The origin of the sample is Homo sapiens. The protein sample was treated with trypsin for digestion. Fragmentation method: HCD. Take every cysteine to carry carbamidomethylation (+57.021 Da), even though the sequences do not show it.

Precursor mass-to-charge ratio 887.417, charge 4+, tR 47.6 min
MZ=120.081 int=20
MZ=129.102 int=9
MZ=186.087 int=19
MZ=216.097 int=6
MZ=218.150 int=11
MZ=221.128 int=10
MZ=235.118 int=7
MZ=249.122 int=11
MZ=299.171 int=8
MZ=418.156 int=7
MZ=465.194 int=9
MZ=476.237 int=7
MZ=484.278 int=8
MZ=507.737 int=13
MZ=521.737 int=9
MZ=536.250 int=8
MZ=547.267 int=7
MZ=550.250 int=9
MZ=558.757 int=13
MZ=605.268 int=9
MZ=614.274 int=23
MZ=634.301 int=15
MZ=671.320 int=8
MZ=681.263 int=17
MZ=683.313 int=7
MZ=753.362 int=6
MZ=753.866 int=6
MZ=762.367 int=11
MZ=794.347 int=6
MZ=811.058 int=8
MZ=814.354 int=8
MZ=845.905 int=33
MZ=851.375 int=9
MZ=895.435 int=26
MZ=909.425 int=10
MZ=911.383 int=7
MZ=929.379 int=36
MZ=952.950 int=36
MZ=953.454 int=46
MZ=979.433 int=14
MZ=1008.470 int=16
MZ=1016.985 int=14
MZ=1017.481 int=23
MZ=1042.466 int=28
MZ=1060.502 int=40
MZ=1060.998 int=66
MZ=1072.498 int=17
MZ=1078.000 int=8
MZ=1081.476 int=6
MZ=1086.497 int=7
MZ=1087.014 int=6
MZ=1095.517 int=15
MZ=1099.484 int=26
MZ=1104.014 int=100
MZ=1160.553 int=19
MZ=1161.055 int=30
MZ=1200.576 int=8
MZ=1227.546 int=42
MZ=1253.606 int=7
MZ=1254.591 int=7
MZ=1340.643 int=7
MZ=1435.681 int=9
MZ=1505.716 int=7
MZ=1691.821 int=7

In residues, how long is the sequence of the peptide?
Its length is 32 residues.

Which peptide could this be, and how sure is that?
1. FTPHAEMDLGQLSSQDVGQASFKYFQSAEEAK [confident]

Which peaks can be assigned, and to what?
218.150 -> y2 +AK | 476.237 -> y4 +EE | 547.267 -> y5 +A | 634.301 -> y6 +S | 762.367 -> y7 +Q | 909.425 -> y8 +F | 1072.498 -> y9 +Y | 1200.576 -> y10 +K | 1505.716 -> y13 +ASF | 753.362 -> y13++ | 845.905 -> y15++ +GQ | 895.435 -> y16++ +V | 952.950 -> y17++ +D | 1016.985 -> y18++ +Q | 1060.502 -> y19++ +S | 1104.014 -> y20++ +S | 1160.553 -> y21++ +L | 249.122 -> b2 +FT | 683.313 -> b6 | 814.354 -> b7 +M | 929.379 -> b8 +D | 465.194 -> b8++ | 1042.466 -> b9 +L | 521.737 -> b9++ | 1099.484 -> b10 +G | 550.250 -> b10++ | 1227.546 -> b11 +Q | 614.274 -> b11++ | 1340.643 -> b12 +L | 129.102 -> y1-H2O | 1008.470 -> y18-NH3++ | 1095.517 -> y20-NH3++ | 911.383 -> b8-H2O | 1081.476 -> b10-H2O | 605.268 -> b11-H2O++ | 221.128 -> a2 | 186.087 -> int(GQ) | 216.097 -> int(SQ) | 235.118 -> int(PH) | 299.171 -> int(LGQ) | 418.156 -> int(SSQD) | 681.263 -> int(PHAEMD) | 120.081 -> imm(F) | 753.866 -> y13++ M+1 | 953.454 -> y17++ M+1 | 1017.481 -> y18++ M+1 | 1060.998 -> y19++ M+1 | 1161.055 -> y21++ M+1

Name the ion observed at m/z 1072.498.
Peak m/z 1072.498 -> y9: the last 9 residues (YFQSAEEAK), charge 1+.

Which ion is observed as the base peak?
It is y20++ at m/z 1104.014: the last 20 residues (SSQDVGQASFKYFQSAEEAK), charge 2+.

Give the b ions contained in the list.
b2, b6, b7, b8, b9, b10, b11 and b12.

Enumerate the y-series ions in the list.
y2, y4, y5, y6, y7, y8, y9, y10, y13, y15, y16, y17, y18, y19, y20 and y21.